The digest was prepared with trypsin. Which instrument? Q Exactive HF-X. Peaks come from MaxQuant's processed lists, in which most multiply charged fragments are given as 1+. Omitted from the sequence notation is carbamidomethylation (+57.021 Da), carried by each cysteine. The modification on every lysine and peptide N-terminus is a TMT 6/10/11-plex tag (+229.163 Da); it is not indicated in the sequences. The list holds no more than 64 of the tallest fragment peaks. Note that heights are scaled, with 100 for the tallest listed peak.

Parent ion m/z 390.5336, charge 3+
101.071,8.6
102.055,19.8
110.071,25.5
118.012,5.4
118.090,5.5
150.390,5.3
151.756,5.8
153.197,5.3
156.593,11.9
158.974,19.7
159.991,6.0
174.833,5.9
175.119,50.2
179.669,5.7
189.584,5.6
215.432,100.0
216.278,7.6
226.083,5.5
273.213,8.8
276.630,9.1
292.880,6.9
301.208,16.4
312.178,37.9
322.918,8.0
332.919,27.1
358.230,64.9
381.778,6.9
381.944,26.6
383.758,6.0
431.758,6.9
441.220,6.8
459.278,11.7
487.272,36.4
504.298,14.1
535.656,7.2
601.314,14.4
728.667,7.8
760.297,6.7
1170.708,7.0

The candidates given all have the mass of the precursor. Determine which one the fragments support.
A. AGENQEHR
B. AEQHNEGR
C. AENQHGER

Selected: A, AGENQEHR. Tally of matched b and y ions: 8 for A, 2 for B and 2 for C.

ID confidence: 0.99
Identified fragments: 358.230 b2, 175.119 y1, 312.178 y2, 487.272 b3, 110.071 H immonium, 102.055 E immonium, 301.208 b1, 601.314 b4, 156.593 y2^2+, 459.278 a3, 276.630 y4-17^2+, 273.213 a1, 101.071 Q immonium, 441.220 y3